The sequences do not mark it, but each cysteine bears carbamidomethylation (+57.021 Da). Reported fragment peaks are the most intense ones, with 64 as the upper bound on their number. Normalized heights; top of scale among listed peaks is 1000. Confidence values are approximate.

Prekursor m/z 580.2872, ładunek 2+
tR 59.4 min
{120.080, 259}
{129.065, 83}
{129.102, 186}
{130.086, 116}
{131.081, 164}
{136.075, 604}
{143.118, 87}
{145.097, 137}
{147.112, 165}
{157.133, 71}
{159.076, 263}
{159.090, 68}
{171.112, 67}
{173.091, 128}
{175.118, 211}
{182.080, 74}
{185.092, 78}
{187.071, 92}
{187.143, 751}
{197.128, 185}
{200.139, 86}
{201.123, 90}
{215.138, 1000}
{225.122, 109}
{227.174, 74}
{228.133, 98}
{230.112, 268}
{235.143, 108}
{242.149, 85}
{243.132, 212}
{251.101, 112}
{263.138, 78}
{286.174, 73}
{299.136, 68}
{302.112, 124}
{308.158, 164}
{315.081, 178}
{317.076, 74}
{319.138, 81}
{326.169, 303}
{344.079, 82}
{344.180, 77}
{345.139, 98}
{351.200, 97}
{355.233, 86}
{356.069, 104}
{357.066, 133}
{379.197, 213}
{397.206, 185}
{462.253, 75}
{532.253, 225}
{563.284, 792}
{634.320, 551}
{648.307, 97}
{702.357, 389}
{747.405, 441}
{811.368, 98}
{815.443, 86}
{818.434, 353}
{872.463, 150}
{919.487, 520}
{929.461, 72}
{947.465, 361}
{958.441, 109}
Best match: SAEGIGLPMER (prob. 0.90)
Mods: none | Elemental formula: C48H82N14O17S | Precursor mass error: -9.0 ppm | Bond coverage: 6 of 10 | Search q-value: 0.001 | Protein: Supervillin (Svil, Q8K4L3) | Organism: Mus musculus | Stretches of unproven order: S1-A2, G6-L7, P8-E10
Fragment assignments:
{120.080, 259} (?)
{129.065, 83} (?)
{129.102, 186} (?)
{130.086, 116} (?)
{131.081, 164} (a2)
{136.075, 604} (?)
{143.118, 87} (?)
{145.097, 137} (?)
{147.112, 165} (?)
{157.133, 71} (?)
{159.076, 263} (b2)
{159.090, 68} (?)
{171.112, 67} (?)
{173.091, 128} (?)
{175.118, 211} (y1)
{182.080, 74} (?)
{185.092, 78} (?)
{187.071, 92} (?)
{187.143, 751} (?)
{197.128, 185} (?)
{200.139, 86} (?)
{201.123, 90} (?)
{215.138, 1000} (?)
{225.122, 109} (?)
{227.174, 74} (?)
{228.133, 98} (?)
{230.112, 268} (?)
{235.143, 108} (?)
{242.149, 85} (?)
{243.132, 212} (?)
{251.101, 112} (?)
{263.138, 78} (?)
{286.174, 73} (?)
{299.136, 68} (?)
{302.112, 124} (?)
{308.158, 164} (?)
{315.081, 178} (?)
{317.076, 74} (?)
{319.138, 81} (?)
{326.169, 303} (?)
{344.079, 82} (?)
{344.180, 77} (?)
{345.139, 98} (b4)
{351.200, 97} (?)
{355.233, 86} (?)
{356.069, 104} (?)
{357.066, 133} (?)
{379.197, 213} (?)
{397.206, 185} (?)
{462.253, 75} (?)
{532.253, 225} (y4)
{563.284, 792} (?)
{634.320, 551} (?)
{648.307, 97} (?)
{702.357, 389} (y6)
{747.405, 441} (?)
{811.368, 98} (?)
{815.443, 86} (y7)
{818.434, 353} (?)
{872.463, 150} (y8)
{919.487, 520} (?)
{929.461, 72} (?)
{947.465, 361} (?)
{958.441, 109} (?)

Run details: Species of origin: Mus musculus. Conditions of this sample: strain: C57BL/6J; material: quadriceps muscle; extract: multiplexed kinase inhibitor bead enrichment. Protease used: trypsin. Instrument: Q Exactive HF; fragmentation: HCD.